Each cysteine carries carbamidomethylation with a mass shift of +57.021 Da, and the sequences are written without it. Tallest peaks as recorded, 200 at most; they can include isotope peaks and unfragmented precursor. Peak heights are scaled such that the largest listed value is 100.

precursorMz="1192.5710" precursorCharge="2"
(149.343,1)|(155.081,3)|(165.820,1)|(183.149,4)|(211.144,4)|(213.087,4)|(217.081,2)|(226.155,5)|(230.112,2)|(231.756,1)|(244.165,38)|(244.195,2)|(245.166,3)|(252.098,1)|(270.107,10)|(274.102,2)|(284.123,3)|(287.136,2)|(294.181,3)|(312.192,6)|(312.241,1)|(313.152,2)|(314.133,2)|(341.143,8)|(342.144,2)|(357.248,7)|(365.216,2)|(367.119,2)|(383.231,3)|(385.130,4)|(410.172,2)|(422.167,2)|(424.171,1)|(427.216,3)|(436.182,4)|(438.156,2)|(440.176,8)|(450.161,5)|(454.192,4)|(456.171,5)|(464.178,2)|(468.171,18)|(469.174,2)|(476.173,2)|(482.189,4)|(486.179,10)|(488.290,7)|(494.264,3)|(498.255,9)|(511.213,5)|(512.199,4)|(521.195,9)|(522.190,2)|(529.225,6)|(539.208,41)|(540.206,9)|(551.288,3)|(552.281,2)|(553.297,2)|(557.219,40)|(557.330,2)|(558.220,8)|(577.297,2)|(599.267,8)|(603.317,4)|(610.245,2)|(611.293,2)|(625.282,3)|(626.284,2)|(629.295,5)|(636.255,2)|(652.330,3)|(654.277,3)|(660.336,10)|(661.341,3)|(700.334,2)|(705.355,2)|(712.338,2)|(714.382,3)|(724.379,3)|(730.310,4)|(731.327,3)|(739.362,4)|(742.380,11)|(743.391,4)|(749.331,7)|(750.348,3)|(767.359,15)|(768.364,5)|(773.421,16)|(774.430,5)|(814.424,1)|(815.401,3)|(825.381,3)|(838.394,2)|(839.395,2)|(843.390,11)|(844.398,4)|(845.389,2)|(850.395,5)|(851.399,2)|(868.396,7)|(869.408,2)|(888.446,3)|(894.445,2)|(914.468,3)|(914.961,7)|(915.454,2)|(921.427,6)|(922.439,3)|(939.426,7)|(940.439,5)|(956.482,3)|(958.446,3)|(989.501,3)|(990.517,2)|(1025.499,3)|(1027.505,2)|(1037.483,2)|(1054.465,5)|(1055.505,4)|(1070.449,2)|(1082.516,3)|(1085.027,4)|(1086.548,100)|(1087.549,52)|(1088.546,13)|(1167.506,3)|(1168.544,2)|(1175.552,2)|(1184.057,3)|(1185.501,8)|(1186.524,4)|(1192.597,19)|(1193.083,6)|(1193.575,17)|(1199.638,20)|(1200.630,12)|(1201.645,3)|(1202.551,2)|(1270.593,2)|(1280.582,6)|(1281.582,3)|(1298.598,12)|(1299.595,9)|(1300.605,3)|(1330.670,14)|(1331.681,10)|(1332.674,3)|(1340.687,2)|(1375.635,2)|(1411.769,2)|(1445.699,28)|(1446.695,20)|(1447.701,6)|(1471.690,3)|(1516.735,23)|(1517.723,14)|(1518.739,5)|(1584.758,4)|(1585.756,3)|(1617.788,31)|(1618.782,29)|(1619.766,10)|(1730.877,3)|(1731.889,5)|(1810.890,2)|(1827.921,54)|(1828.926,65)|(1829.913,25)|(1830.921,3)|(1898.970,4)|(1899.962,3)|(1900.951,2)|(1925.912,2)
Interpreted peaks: 244.165 [y2+ +PK] | 357.248 [y3+ +L] | 488.290 [y4+ +M] | 603.317 [y5+ +D] | 660.336 [y6+ +G] | 773.421 [y7+ +L] | 888.446 [y8+ +D] | 989.501 [y9+ +T] | 1086.548 [y10+ +P] | 1199.638 [y11+ +L] | 1330.670 [y12+ +M] | 1445.699 [y13+ +D] | 1516.735 [y14+ +A] | 1617.788 [y15+ +T] | 1730.877 [y16+ +I] | 1827.921 [y17+ +P] | 914.468 [y17++] | 1898.970 [y18+ +A] | 217.081 [b2+ +TD] | 274.102 [b3+ +G] | 486.179 [b5+ +PD] | 557.219 [b6+ +A] | 654.277 [b7+ +P] | 767.359 [b8+ +I] | 868.396 [b9+ +T] | 939.426 [b10+ +A] | 1054.465 [b11+ +D] | 1185.501 [b12+ +M] | 1298.598 [b13+ +L] | 226.155 [y2-H2O+] | 750.348 [y14-NH3++] | 1810.890 [y17-NH3+] | 468.171 [b5-H2O+] | 539.208 [b6-H2O+] | 636.255 [b7-H2O+] | 850.395 [b9-H2O+] | 921.427 [b10-H2O+] | 1167.506 [b12-H2O+] | 1280.582 [b13-H2O+] | 529.225 [a6+] | 739.362 [a8+] | 1270.593 [a13+] | 1184.057 [prec-NH3++] | 155.081 [internal GP] | 183.149 [internal PI-CO] | 211.144 [internal PI] | 213.087 [internal PD] | 270.107 [internal DGP] | 284.123 [internal PDA] | 294.181 [internal PIT-H2O] | 312.192 [internal PIT] | 314.133 [internal PTD] | 341.143 [internal GPDA] | 383.231 [internal APIT] | 427.216 [internal LPTD] | 498.255 [internal PITAD] | 599.267 [internal PTDLGD] | 629.295 [internal PITADM] | 245.166 [y2+ M+1] | 342.144 [internal GPDA M+1] | 469.174 [b5-H2O+ M+1] | 558.220 [b6+ M+1] | 661.341 [y6+ M+1] | 768.364 [b8+ M+1] | 774.430 [y7+ M+1] | 851.399 [b9-H2O+ M+1] | 1087.549 [y10+ M+1] | 1088.546 [y10+ M+2] | 1281.582 [b13-H2O+ M+1] | 1299.595 [b13+ M+1] | 1300.605 [b13+ M+2] | 1331.681 [y12+ M+1] | 1332.674 [y12+ M+2] | 1446.695 [y13+ M+1] | 1447.701 [y13+ M+2] | 1618.782 [y15+ M+1] | 1731.889 [y16+ M+1] | 1828.926 [y17+ M+1] | 1899.962 [y18+ M+1] | 1900.951 [y18+ M+2]
Likeliest peptide: TDGPDAPITADMLPTDLGDMLPK
Certainty: 99%
Also possible: none found
Chemical formula: C102H166N24O37S2 | Intensity explained: 71% | Backbone bonds with an ion: 19 of 22 | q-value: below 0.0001 | Measured neutral mass: 2383.127 Da

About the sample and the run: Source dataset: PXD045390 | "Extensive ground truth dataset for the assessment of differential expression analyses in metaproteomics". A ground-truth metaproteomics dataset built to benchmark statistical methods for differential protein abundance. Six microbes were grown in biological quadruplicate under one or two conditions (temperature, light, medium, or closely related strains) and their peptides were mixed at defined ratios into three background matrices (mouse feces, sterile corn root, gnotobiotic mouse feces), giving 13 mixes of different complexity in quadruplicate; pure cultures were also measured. Protein digestion was performed with trypsin. Spectra were recorded on Orbitrap Exploris 480 using HCD fragmentation.